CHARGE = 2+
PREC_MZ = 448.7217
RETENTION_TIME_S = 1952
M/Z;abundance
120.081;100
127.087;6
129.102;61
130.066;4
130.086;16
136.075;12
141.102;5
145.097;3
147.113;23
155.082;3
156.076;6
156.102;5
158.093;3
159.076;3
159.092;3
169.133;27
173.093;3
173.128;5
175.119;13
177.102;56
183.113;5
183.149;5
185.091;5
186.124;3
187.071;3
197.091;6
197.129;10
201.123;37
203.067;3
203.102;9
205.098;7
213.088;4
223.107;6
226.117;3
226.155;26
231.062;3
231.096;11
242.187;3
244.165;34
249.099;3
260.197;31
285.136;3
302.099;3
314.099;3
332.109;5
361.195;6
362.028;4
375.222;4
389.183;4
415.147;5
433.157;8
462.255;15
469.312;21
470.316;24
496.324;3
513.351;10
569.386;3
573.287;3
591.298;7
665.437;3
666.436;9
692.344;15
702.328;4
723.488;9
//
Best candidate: GFTESDLK
Probability correct: 0.99
Could also be: none found
Precursor error: +0.2 ppm
Bond coverage: 6 of 7
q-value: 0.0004
Precursor neutral mass: 895.429 Da
Order taken from the database: G1-F2
Fragment matches: 147.113 (y1+), 260.197 (y2+), 375.222 (y3+), 462.255 (y4+), 591.298 (y5+), 692.344 (y6+), 205.098 (b2+), 129.102 (y1-H2O+), 130.086 (y1-NH3+), 242.187 (y2-H2O+), 573.287 (y5-H2O+), 177.102 (a2+), 314.099 (int(ESD-H2O)), 332.109 (int(ESD)), 433.157 (int(TESD)), 120.081 (immonium F)

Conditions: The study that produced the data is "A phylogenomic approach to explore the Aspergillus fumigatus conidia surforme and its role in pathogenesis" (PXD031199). Conditions of this sample: material: conidial surface peptides (trypsin shaving); medium: potato dextrose agar. The peptides come from proteins digested with trypsin. Instrument used: Q Exactive HF.